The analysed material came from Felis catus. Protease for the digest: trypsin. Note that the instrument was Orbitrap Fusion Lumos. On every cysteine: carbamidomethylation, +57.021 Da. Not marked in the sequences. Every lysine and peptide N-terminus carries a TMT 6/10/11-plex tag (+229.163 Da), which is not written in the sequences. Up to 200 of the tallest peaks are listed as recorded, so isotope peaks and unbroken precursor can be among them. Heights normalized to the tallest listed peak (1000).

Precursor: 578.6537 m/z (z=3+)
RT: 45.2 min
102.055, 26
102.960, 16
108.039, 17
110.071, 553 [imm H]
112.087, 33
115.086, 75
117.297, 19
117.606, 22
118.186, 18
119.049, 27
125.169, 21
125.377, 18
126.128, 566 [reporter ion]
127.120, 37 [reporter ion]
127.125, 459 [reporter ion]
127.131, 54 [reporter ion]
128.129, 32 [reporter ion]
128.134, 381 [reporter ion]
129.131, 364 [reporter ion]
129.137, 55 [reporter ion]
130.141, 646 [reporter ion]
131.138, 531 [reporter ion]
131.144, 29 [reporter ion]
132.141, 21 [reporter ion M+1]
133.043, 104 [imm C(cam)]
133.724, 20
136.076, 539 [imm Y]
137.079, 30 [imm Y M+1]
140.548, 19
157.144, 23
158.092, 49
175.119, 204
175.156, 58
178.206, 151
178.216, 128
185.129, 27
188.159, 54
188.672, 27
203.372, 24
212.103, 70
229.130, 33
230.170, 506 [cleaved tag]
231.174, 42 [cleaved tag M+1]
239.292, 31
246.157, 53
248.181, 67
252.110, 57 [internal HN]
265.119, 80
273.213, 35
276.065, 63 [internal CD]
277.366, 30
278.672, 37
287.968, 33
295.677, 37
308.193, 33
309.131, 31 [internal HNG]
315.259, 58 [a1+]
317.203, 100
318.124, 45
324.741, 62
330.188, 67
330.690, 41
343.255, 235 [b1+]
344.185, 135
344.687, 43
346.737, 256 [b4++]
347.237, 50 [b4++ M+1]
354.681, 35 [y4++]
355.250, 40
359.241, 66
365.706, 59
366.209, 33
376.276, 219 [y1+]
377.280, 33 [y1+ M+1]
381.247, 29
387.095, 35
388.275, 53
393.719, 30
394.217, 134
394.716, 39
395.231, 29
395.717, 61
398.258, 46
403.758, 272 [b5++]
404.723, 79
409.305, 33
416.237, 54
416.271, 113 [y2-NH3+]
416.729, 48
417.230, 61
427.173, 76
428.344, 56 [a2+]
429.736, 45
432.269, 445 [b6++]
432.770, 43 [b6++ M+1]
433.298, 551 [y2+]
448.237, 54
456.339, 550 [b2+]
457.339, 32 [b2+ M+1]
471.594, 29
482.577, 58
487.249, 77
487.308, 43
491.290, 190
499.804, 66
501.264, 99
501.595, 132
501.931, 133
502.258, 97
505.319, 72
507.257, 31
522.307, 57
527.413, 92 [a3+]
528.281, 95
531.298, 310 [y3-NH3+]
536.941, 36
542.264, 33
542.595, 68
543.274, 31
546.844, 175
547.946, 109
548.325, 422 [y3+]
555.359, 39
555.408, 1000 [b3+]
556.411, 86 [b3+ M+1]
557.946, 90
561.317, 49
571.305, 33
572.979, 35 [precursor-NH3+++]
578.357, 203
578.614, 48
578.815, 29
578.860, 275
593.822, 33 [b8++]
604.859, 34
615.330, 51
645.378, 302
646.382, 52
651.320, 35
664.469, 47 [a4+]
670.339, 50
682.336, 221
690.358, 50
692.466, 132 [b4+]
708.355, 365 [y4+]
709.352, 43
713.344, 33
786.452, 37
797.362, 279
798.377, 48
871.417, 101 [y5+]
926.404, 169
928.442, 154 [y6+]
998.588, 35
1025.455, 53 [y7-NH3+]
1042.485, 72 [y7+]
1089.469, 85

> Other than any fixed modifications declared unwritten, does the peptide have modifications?
No reportable modification.

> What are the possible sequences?
LIVHNGYCDGK (secure, 99%)

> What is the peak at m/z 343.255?
mz=343.255; ion=b1+; description=the first residue (L), charge 1+

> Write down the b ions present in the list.
b1, b2, b3, b4, b5, b6 and b8.

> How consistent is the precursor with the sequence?
Expected m/z 578.6518; deviation +3.3 ppm.

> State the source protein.
Retinol binding protein 4 (RBP4, M5AXY1), residues 185 to 195.